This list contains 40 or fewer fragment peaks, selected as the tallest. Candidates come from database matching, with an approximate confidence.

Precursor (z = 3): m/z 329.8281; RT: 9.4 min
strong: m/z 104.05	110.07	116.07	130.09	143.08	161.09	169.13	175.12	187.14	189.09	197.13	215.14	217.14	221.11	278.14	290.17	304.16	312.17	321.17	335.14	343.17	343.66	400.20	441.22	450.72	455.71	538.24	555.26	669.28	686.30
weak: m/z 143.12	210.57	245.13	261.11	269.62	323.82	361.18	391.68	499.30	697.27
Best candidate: STLMNHER (high, 99%)
Chemical formula: C39H66N14O14S
Theoretical neutral mass: 986.4604 Da
Precursor error: +2.1 ppm
Explained intensity: 69%
From protein: Zinc finger protein 250 (ZNF250, P15622)
Taxon: Homo sapiens
Stretches of unproven order: none
Peak identities: y1 = 175.12, y2 = 304.16, y3 = 441.22, y3 2+ = 221.11, y4 = 555.26, y4 2+ = 278.14, y5 = 686.30, y5 2+ = 343.66, y6 2+ = 400.20, y7 2+ = 450.72, b2 = 189.09, y4-NH3 = 538.24, y4-NH3 2+ = 269.62, y5-NH3 = 669.28, y5-NH3 2+ = 335.14, y6-NH3 2+ = 391.68, a2 = 161.09, precursor-H2O 3+ = 323.82, int. TL-CO = 187.14, int. TL-H2O = 197.13, int. TL = 215.14, int. LM-CO = 217.14, int. LM = 245.13, immonium M = 104.05, immonium H = 110.07

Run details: Derived from Homo sapiens. Sample details: strain: U2OS; material: cells; method: Q Exactive HF; fraction: F2. enzyme=trypsin. Fragment ions were generated by HCD.